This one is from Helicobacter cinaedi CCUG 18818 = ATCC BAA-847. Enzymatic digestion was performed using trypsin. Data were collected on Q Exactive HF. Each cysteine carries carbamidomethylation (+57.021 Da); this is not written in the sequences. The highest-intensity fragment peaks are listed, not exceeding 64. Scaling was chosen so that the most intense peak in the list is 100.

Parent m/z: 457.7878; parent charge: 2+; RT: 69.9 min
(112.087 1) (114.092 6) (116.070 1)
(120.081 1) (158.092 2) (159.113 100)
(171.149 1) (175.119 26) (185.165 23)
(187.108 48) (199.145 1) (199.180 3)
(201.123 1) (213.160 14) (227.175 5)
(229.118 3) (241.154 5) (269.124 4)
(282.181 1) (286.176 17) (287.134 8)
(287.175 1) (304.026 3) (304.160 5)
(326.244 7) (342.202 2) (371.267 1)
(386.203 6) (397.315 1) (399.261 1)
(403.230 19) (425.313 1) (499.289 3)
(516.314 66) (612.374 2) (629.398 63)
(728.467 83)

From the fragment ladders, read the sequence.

The precursor at m/z 457.7878, charge 2+, has a neutral mass of 913.561 Da.

Starting from water plus a proton (19.018), the y series reads from the C-terminus:
y1 175.119: +156.101 = R
y2 304.160: +129.041 = E
y3 403.230: +99.070 = V
y4 516.314: +113.084 = L/I
y5 629.398: +113.084 = L/I
y6 728.467: +99.069 = V
The last y ion falls 186.10 short of MH+, which corresponds to maybe S + V; order not shown

b series, read from the N-terminus, starting from a proton (1.007):
b2 187.108: +186.101 = maybe S + V; order not shown
b3 286.176: +99.068 = V
b4 399.261: +113.085 = L/I

From these steps alone: <gap 186.101>VLLVER. Read L as L or I.

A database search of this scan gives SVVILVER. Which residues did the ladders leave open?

Gap 186.101 -> SV (186.100)
Total: 913.560 Da calculated, 913.561 Da from the precursor.

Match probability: 99%
Annotated peaks:
175.119  y1
304.160  y2
403.230  y3
516.314  y4
629.398  y5
728.467  y6
187.108  b2
286.176  b3
399.261  b4
158.092  y1-NH3
287.134  y2-NH3
386.203  y3-NH3
499.289  y4-NH3
612.374  y5-NH3
159.113  a2
371.267  a4
171.149  internal VV-CO
185.165  internal VI-CO
199.145  internal VV
199.180  internal IL-CO
201.123  internal VE-CO
213.160  internal VI
227.175  internal IL
229.118  internal VE
326.244  internal VIL
342.202  internal LVE
425.313  internal VVIL
112.087  imm R-NH3